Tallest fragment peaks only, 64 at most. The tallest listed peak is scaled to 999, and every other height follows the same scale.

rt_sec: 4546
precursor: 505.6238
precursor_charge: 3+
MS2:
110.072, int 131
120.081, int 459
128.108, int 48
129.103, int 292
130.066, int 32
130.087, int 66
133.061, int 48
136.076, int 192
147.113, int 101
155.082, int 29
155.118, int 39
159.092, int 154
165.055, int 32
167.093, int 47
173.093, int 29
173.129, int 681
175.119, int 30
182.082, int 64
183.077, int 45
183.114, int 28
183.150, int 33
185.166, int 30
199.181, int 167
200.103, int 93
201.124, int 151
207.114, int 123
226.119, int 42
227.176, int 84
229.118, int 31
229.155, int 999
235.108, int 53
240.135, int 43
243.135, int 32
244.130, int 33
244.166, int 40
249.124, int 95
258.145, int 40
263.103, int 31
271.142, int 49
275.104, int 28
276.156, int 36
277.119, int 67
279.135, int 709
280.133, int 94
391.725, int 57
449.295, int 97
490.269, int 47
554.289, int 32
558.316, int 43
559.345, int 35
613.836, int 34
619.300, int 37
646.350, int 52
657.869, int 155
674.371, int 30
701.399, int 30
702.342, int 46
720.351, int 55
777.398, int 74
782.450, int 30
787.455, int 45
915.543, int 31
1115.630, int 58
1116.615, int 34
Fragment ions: 147.113 y(1), 276.156 y(2), 559.345 y(5), 674.371 y(6), 787.455 y(7), 915.543 y(8), 1115.630 y(10), 558.316 y(10)^2+, 657.869 y(12)^2+, 201.124 b(2), 129.103 y(1)-H2O, 130.087 y(1)-NH3, 258.145 y(2)-H2O, 130.066 y(2)-NH3^2+, 613.836 y(11)-NH3^2+, 183.114 b(2)-H2O, 173.129 a(2), 244.166 a(3), 271.142 int AQA
Match: TVAQAEKLDGLLEK - 99%
Elemental formula: C66H115N17O23
Monoisotopic mass: 1513.8352 Da
Intensity explained: 29%
Cleavages seen: 8 of 13
Protein: Adenylate kinase (NEMVEDRAFT_v1g140375, A7T0G9)
Species: Nematostella vectensis
Observed mass: 1513.850 Da
Order taken from the database: T1-V2, A3-Q4, A5-E6, G10-L12

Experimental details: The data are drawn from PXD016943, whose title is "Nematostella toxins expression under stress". Sample species: Nematostella vectensis. Sample conditions: material: whole polyps (3 females pooled); strain: North Carolina population; treatment: control (20 °C, normal conditions). Digestion protease: trypsin. Instrument: Q Exactive, HCD.